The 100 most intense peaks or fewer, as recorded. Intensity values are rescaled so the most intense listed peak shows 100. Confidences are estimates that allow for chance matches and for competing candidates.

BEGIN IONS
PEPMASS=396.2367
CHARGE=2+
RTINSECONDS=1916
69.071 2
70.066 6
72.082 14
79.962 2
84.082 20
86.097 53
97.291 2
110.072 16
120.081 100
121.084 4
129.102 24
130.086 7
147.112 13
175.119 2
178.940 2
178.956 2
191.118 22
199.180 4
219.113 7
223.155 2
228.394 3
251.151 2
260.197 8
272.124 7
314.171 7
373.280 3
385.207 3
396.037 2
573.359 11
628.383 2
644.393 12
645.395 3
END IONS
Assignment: FAAEILK [very strong, 99%]
Modifications: none; Calculated monoisotopic mass: 790.4589 Da; Share of listed intensity explained: 83%; Bonds covered: 5 of 6; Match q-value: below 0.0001; Source protein: Old yellow enzyme (OYE)-family NADH:flavin oxidoreductase (CCNA_02213, A0A0H3C8H7); Taxon: Caulobacter vibrioides; Measured neutral mass: 790.459 Da; Order taken from the database: A3-E4
Identified fragments: 84.082 -> Imm-K-NH3 | 86.097 -> Imm-L/I | 120.081 -> Imm-F | 121.084 -> Imm-F isotope | 129.102 -> y_1-H2O | 130.086 -> y_1-NH3 | 147.112 -> y_1 | 191.118 -> a_2 | 219.113 -> b_2 | 260.197 -> y_2 | 272.124 -> int(AAE) | 314.171 -> int(AEI) | 373.280 -> y_3 | 385.207 -> int(AAEI) | 573.359 -> y_5 | 644.393 -> y_6 | 645.395 -> y_6 isotope

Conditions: The sample under study is from Caulobacter vibrioides. The enzyme used for digestion was trypsin. Tandem mass spectra were obtained on Q Exactive Plus by means of HCD fragmentation.